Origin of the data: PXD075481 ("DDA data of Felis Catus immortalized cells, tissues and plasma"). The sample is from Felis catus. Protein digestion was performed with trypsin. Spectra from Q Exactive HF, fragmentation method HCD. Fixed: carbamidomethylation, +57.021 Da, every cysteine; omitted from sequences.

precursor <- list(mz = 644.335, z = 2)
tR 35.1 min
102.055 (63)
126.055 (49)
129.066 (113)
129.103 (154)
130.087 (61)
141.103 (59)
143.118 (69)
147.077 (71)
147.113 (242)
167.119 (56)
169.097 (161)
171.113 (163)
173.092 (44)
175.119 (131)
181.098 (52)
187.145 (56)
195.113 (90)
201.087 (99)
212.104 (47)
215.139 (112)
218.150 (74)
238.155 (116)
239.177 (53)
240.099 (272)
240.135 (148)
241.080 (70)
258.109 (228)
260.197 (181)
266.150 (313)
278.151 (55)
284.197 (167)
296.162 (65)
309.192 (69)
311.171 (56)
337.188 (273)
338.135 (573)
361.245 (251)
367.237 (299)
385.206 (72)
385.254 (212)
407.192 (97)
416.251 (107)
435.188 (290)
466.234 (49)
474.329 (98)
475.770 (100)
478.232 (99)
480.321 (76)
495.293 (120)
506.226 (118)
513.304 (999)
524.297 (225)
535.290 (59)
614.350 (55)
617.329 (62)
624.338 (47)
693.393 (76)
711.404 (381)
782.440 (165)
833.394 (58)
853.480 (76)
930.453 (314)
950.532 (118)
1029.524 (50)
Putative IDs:
1. (pyro)-QEPPAAPTPPTAK [very strong, 99%]
Modified residues: cyclisation to pyroglutamate on the N-terminus; Calculated monoisotopic mass: 1286.6507 Da; Share of listed intensity explained: 60%; Taxon: Felis catus; Measured neutral mass: 1286.655 Da
Fragment matches: 102.06 [imm. E]; 129.10 [y1-H2O]; 130.09 [y1-NH3]; 141.10 [int. PA-CO]; 147.11 [y1]; 167.12 [int. PP-CO]; 169.10 [int. PA]; 173.09 [int. TA]; 195.11 [int. PP]; 218.15 [y2]; 240.14 [int. PAA]; 241.08 [b2]; 266.15 [int. PPA]; 278.15 [int. PTP-H2O]; 296.16 [int. PTP]; 337.19 [int. PPAA]; 338.14 [b3]; 407.19 [a4]; 416.25 [y4]; 435.19 [b4]; 475.77 [y10 2+]; 478.23 [a5]; 495.29 [y5-H2O]; 506.23 [b5]; 513.30 [y5]; 524.30 [y11 2+]; 535.29 [int. PPAAPT]; 614.35 [y6]; 693.39 [y7-H2O]; 711.40 [y7]; 782.44 [y8]; 853.48 [y9]; 950.53 [y10]